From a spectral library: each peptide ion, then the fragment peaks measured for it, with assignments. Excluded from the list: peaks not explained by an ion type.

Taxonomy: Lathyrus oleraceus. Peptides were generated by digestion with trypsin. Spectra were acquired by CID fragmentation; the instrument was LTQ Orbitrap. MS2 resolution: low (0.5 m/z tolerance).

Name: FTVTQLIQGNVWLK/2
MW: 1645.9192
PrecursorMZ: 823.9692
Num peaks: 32
446.27 646 y3
545.33 243 y4
577.14 70 b5
672.28 179 b6-H2O
690.36 194 b6
716.36 999 y6
717.39 156 y6 isotope
785.40 367 b7-H2O
786.46 149 b7-H2O isotope
803.53 256 b7
804.36 115 b7 isotope
844.52 251 y7
845.44 87 y7 isotope
913.44 298 b8-H2O
914.53 137 b8-H2O isotope
931.49 260 b8
932.56 101 b8 isotope
957.50 575 y8
958.54 193 y8 isotope
988.49 105 b9
1070.58 350 y9
1071.68 78 y9 isotope
1102.51 142 b10
1198.61 114 y10
1201.55 700 b11
1202.69 153 b11 isotope
1299.65 170 y11
1387.57 228 b12
1388.65 75 b12 isotope
1482.72 90 b13-H2O
1500.65 359 b13
1501.74 135 b13 isotope
Confidence: almost certain

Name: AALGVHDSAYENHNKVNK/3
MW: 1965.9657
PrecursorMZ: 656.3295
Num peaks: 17
313.19 48 b4
412.29 64 b5
427.46 106 y7^2+
549.28 77 b6
571.57 262 y15^3+
584.38 37 y5-H2O
602.49 119 y5
609.30 999 y10^2+ or y16^3+
683.55 44 b13^2+
710.10 188 y12^2+
778.63 731 y13^2+
828.21 123 y14^2+
854.24 107 b16^2+
856.67 510 y15^2+
911.24 306 b17^2+
913.26 242 y16^2+
1114.47 69 b11
Confidence: almost certain